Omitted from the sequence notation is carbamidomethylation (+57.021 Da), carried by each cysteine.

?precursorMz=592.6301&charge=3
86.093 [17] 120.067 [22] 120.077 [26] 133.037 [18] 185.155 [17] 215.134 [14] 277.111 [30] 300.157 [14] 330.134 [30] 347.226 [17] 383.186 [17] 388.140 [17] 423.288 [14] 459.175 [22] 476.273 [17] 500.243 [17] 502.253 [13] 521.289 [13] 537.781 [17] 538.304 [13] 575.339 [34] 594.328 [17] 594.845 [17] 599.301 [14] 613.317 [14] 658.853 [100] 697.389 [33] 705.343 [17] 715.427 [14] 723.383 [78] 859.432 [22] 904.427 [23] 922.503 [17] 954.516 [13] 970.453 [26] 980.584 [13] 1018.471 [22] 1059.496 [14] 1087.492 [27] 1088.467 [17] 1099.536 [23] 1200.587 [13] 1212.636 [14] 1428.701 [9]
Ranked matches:
* LAQM[Oxidation]EEAPLFPGESIK [90%]
Bond coverage: 4 of 15 | Protein: Phosphatidylinositol-3-phosphate phosphatase MTMR1 (MTMR1, Q13613) | Position in protein: 92-107 | Precursor neutral mass: 1774.868 Da
Labelled peaks: 347.226 -> y3 | 476.273 -> y4 | 521.289 -> y10-NH3²⁺ | 594.328 -> y11²⁺ | 613.317 -> y6-NH3 | 658.853 -> y12²⁺

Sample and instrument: Organism of origin: Homo sapiens. The protease here was trypsin. These spectra were measured on TripleTOF 5600.